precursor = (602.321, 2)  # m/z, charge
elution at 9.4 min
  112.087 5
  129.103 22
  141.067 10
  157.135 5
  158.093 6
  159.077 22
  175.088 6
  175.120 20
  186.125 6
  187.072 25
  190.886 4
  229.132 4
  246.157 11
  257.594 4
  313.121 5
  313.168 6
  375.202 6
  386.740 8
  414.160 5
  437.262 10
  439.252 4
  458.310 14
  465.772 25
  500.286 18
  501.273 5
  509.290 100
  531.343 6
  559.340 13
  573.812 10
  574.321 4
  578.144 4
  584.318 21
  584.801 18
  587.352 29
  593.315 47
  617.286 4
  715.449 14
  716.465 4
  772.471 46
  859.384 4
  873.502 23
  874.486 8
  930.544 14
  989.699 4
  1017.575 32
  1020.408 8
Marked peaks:
y1 175.120
y2 246.157
y4 458.310
y5 587.352
y6 715.449
y7 772.471
y7^2+ 386.740
y8^2+ 437.262
y9 930.544
y9^2+ 465.772
y10 1017.575
y10^2+ 509.290
y11^2+ 573.812
b2 187.072
b7 617.286
y1-NH3 158.093
y2-NH3 229.132
y10-H2O^2+ 500.286
b5-H2O 414.160
a2 159.077
precursor-H2O^2+ 593.315
int(GK) 186.125
immonium R-NH3 112.087
Best candidate: GESGTGKEVLAR - 0.85
Mods: none
Calculated monoisotopic mass: 1202.6255 Da
Order not shown by the fragments: V9-L10

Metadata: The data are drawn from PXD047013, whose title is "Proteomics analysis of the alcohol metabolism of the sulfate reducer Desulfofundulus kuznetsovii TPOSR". Species sampled: Desulfofundulus sp. TPOSR. Recorded for this sample: strain: TPOSR (DSM 110707); genome: GCF_011393055.1; material: cells; treatment: lactate (20 mM) as electron donor; time: mid-exponential phase. The digestion used trypsin. MS2 spectra: HCD, acquired on Orbitrap Exploris 480.